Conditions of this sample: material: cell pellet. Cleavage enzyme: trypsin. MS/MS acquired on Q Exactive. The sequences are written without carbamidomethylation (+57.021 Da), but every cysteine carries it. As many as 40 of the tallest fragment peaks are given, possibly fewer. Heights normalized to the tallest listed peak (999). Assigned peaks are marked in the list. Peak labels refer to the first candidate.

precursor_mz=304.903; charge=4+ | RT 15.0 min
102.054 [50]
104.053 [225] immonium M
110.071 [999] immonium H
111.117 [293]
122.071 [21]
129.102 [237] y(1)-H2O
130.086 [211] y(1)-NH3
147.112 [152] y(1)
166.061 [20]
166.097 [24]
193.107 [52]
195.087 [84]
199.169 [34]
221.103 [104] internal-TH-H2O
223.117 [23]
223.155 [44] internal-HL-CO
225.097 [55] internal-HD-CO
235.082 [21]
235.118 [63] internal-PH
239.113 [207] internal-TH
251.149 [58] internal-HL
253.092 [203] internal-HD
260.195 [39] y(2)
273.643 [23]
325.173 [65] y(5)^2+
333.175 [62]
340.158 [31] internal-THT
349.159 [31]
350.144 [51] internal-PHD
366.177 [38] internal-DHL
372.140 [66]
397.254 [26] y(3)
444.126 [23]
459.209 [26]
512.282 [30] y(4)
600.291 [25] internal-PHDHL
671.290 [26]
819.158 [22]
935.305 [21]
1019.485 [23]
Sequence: MTHTPHDHLK 0.99
Molecular formula: C52H81N17O15S; Bond coverage: 5 of 9; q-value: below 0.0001; Protein match: Ornithine carbamoyltransferase (HMPREF9195_01151, A0AA87TEX5); Location: 36-45